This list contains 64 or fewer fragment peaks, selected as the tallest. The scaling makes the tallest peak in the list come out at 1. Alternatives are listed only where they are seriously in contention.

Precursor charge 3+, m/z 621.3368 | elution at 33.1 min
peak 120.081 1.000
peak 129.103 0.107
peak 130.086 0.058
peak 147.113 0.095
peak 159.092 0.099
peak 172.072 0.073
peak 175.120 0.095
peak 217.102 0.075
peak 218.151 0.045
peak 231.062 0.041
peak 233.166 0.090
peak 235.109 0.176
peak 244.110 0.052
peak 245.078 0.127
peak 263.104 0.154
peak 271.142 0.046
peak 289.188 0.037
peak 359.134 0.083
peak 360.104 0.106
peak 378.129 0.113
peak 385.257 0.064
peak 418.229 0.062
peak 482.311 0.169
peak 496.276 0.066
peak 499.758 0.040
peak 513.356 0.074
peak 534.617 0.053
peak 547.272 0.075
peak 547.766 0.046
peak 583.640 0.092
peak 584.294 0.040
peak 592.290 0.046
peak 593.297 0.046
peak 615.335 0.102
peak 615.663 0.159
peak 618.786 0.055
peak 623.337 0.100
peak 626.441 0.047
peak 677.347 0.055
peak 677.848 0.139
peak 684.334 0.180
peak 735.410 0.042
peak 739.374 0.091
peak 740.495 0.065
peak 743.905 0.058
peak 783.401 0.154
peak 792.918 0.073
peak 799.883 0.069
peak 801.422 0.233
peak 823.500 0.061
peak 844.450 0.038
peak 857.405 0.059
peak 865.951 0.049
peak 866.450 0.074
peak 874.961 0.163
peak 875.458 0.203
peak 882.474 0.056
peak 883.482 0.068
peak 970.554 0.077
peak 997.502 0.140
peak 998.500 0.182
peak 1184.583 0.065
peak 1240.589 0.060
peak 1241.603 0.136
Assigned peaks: 175.120: y1 | 385.257: y3 | 513.356: y4 | 626.441: y5 | 623.337: y11^2 | 743.905: y13^2 | 496.276: y13^3 | 801.422: y14^2 | 534.617: y14^3 | 874.961: y15^2 | 583.640: y15^3 | 739.374: b13^2 | 844.450: b15^2 | 792.918: y14-17^2 | 865.951: y15-18^2 | 866.450: y15-17^2 | 233.166: a2 | 615.335: prec-18^3 | 615.663: prec-17^3 | 120.081: immonium F | 875.458: y15^2+i
ID: IFDQIPEGALNIKPIR and a calcium ion in place of two protons (+37.947 Da), position not fixed by the fragments [90%]
Protein: sulfate adenylyltransferase (SAMN02745219_03055, A0A1M6L4S9); Position in protein: 316-331; Observed mass: 1860.989 Da

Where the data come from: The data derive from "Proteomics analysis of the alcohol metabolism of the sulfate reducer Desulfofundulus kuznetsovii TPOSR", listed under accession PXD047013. Sample origin: Desulfofundulus sp. TPOSR. Experimental condition: strain: TPOSR (DSM 110707); genome: GCF_011393055.1; material: cells; treatment: lactate (20 mM) as electron donor; time: mid-exponential phase. The digest was prepared with trypsin. Instrument: Orbitrap Exploris 480 (fragmentation by HCD).